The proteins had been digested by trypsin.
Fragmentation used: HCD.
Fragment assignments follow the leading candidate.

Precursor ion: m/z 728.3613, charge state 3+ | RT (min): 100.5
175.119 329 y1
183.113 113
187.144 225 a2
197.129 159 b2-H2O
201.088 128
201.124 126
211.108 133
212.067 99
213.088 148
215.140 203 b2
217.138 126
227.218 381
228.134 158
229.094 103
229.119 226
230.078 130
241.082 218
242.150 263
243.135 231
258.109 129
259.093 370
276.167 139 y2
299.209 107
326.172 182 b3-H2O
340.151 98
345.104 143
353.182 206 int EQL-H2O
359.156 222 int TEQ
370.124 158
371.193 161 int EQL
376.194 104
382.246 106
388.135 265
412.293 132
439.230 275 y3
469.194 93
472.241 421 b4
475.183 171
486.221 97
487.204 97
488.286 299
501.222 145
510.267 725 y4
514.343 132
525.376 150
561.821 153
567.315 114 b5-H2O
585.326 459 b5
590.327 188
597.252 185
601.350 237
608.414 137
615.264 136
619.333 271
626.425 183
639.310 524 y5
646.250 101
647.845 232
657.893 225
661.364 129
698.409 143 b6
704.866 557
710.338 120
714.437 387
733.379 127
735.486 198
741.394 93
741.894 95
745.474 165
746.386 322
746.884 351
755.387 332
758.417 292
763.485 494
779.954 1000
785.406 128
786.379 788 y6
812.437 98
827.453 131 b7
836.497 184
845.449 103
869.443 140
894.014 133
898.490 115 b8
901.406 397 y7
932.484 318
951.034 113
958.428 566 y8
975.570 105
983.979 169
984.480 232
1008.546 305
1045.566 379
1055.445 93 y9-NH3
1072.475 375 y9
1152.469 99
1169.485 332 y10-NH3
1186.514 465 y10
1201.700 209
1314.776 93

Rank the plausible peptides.
ITEQLIEAVNNGDFEAYTR - 0.99

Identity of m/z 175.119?
The peak at m/z 175.119 is the ion y1, which here means the last residue (R), charge 1+.